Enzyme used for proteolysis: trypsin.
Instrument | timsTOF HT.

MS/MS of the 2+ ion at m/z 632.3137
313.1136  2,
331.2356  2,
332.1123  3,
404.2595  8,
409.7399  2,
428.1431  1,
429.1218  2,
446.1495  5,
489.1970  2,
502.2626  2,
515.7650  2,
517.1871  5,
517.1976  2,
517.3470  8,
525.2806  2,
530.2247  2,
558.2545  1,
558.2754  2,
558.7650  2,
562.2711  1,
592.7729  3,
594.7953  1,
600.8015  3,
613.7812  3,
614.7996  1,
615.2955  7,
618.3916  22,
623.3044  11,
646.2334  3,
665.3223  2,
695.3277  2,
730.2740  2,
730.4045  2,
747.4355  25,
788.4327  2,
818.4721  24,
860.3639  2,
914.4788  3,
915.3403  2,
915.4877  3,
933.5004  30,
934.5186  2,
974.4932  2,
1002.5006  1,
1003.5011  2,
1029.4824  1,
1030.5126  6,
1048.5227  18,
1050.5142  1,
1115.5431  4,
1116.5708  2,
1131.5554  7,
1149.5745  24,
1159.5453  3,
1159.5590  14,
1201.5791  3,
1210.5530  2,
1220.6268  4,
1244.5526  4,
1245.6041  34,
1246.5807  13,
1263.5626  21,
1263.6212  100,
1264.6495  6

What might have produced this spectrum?
1. NTDDAETIKTR - 0.99

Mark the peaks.
mz,ion
313.1136,b3-H2O
404.2595,y3
409.7399,y7++
428.1431,b4-H2O
429.1218,b4-NH3
446.1495,b4
489.1970,a5
515.7650,y9-H2O++
517.1871,b5
517.3470,y4
618.3916,y5
623.3044,parent-H2O++
646.2334,b6
730.4045,y6-NH3
747.4355,y6
818.4721,y7
860.3639,b8
915.4877,y8-H2O
933.5004,y8
1030.5126,y9-H2O
1048.5227,y9
1131.5554,y10-H2O
1149.5745,y10
1263.6212,parent

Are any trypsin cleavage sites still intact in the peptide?
After K9; 1 in total.

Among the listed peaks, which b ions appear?
b4, b5, b6 and b8.